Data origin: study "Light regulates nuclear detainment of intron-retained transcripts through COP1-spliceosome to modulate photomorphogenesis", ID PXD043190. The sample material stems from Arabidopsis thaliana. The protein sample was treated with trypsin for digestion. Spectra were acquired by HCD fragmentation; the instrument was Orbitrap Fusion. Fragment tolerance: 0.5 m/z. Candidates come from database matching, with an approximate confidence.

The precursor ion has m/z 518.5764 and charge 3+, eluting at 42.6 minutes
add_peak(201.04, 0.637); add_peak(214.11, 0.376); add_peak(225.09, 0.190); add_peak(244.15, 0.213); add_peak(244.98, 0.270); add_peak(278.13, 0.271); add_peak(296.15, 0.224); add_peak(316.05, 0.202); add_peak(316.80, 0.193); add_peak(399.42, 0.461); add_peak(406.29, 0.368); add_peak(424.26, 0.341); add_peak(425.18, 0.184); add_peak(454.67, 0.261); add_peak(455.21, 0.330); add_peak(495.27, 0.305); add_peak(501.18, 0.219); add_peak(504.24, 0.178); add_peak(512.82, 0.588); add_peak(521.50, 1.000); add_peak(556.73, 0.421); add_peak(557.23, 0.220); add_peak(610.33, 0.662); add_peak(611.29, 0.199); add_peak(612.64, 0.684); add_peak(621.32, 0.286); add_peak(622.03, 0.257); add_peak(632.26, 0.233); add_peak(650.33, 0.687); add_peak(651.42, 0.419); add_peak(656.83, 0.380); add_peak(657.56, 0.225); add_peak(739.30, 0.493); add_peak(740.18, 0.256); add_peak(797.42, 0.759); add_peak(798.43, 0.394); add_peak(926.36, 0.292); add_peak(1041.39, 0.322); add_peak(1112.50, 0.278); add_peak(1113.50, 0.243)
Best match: QLAEADEFEDKMK - 0.99
Calculated monoisotopic mass: 1552.7079 Da
Precursor error: -0.4 ppm
Explained intensity: 65%
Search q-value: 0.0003
Order not fixed by the main ion series: Q1-L2, E9-D10, M12-K13
Assignments: 278.13 -> y2 | 406.29 -> y3 | 650.33 -> y5 | 797.42 -> y6 | 399.42 -> y6^2+ | 926.36 -> y7 | 1041.39 -> y8 | 521.50 -> y8^2+ | 1112.50 -> y9 | 556.73 -> y9^2+ | 621.32 -> y10^2+ | 656.83 -> y11^2+ | 504.24 -> y4-NH3 | 632.26 -> y5-H2O | 225.09 -> b2-NH3 | 296.15 -> b3-NH3 | 424.26 -> b4-H2O | 495.27 -> b5-H2O | 610.33 -> b6-H2O | 214.11 -> a2 | 512.82 -> parent-H2O^3+ | 611.29 -> b6-H2O iso1 | 798.43 -> y6 iso1 | 1113.50 -> y9 iso1